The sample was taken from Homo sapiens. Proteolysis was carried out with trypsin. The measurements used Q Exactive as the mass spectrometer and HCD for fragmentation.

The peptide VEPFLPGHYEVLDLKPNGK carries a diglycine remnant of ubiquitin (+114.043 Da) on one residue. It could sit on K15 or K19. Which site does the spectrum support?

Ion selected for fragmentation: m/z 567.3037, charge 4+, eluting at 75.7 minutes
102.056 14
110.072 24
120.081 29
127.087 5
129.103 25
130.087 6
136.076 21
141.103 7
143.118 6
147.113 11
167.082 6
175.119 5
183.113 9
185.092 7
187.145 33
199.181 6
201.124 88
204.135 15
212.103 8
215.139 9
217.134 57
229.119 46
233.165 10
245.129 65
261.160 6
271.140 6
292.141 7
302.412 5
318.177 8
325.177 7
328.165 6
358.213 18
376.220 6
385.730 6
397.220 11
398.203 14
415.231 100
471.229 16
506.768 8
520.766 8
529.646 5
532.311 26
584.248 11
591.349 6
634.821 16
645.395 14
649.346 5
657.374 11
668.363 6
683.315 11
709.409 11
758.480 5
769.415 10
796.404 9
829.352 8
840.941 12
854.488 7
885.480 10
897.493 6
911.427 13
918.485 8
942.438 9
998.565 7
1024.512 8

The observation of y1 at 147.113, y2 at 204.135 and y4 at 415.231 is consistent with K15 and inconsistent with K19. VEPFLPGHYEVLDLK(+114.04)PNGK, with K15 as the site.

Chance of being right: 0.99
Explained peaks: immonium E 102.056 | immonium H 110.072 | immonium F 120.081 | y1-H2O 129.103 | y1-NH3 130.087 | immonium Y 136.076 | y1 147.113 | a2 201.124 | y2 204.135 | internal-PN 212.103 | internal-PF-CO 217.134 | b2 229.119 | internal-FL-CO 233.165 | internal-PF 245.129 | internal-FL 261.160 | internal-PGH 292.141 | y3 318.177 | internal-PFL 358.213 | y6++ 385.730 | y4-H2O 397.220 | y4-NH3 398.203 | y4 415.231 | b9++ 520.766 | internal-PGHYE 584.248 | b11++ 634.821 | internal-PFLPGH 649.346 | y5 657.374 | internal-PGHYEV 683.315 | y14++ 840.941 | y7 885.480 | y8 998.565